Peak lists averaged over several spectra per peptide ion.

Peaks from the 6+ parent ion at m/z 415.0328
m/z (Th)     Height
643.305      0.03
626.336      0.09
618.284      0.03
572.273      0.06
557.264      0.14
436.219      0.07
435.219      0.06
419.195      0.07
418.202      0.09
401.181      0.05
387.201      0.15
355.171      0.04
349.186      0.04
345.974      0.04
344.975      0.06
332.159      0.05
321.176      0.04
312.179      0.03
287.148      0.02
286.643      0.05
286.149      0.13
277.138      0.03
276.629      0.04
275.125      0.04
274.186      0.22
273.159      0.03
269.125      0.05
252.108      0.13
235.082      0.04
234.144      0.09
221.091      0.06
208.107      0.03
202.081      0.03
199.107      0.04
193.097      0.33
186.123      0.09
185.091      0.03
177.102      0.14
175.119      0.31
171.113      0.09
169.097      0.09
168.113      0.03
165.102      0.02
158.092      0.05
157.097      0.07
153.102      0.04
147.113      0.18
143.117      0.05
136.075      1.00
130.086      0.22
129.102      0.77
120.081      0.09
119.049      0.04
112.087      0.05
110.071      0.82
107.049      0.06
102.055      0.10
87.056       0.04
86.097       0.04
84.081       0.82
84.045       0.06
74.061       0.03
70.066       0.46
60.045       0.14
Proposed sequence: KGYSPTHREEEYGKNHHNSSK, probability 99%
Mods: none | Backbone bonds with an ion: 9 of 20 | Taxon: Homo sapiens | Stretches of unproven order: K1-G2, P5-N15
Annotation:
m/z 60.045: immonium S
m/z 70.066: immonium P
m/z 74.061: y1^2
m/z 84.045: immonium E-H2O
m/z 84.081: immonium K-NH3
m/z 87.056: immonium N
m/z 102.055: immonium E
m/z 110.071: immonium H
m/z 112.087: immonium R-NH3
m/z 129.102: y1-H2O
m/z 130.086: y1-NH3
m/z 136.075: immonium Y
m/z 147.113: y1
m/z 157.097: int(SP-CO)
m/z 168.113: b2-H2O
m/z 169.097: b2-NH3
m/z 171.113: int(PT-CO)
m/z 185.091: int(SP)
m/z 186.123: b2
m/z 193.097: int(GY-CO)
m/z 199.107: int(PT)
m/z 202.081: int(NS)
m/z 221.091: int(GY)
m/z 234.144: y2
m/z 252.108: int(NH)
m/z 275.125: int(HH)
m/z 286.149: int(RE)
m/z 286.643: y5^2
m/z 287.148: y5^2 M+1
m/z 321.176: y3
m/z 332.159: b3-NH3
m/z 349.186: b3
m/z 355.171: y6^2
m/z 419.195: b4-NH3
m/z 435.219: y4
m/z 436.219: b4
m/z 572.273: y5

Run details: The specimen is from Homo sapiens. Which fragmentation method? HCD.